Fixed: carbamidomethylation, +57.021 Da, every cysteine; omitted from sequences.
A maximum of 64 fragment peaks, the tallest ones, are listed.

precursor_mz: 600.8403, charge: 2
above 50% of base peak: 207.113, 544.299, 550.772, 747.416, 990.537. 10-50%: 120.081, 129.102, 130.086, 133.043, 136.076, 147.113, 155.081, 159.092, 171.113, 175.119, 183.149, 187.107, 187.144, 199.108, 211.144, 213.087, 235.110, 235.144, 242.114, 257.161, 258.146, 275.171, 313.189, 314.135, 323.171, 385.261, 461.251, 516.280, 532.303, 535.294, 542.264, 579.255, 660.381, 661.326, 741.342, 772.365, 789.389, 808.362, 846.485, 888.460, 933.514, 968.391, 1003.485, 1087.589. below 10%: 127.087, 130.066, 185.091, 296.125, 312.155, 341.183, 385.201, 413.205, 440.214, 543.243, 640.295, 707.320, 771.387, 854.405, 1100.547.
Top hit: IPGSVSQFPLR
Match probability: 99%
Formula: C55H89N15O15
Matched intensity: 33%
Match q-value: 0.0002
Stretches of unproven order: Q7-L10
Peaks accounted for: 175.12 y1 | 660.38 y5 | 747.42 y6 | 846.49 y7 | 933.51 y8 | 990.54 y9 | 1087.59 y10 | 544.30 y10++ | 211.14 b2 | 535.29 y10-H2O++ | 183.15 a2 | 242.11 internal PGS | 341.18 internal PGSV | 120.08 imm F

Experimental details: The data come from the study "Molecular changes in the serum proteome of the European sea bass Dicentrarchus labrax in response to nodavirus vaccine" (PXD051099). The sample analysed here came from Dicentrarchus labrax. Conditions of this sample: material: blood serum. Peptides were generated by digestion with trypsin. Spectrometer: Orbitrap Exploris 480.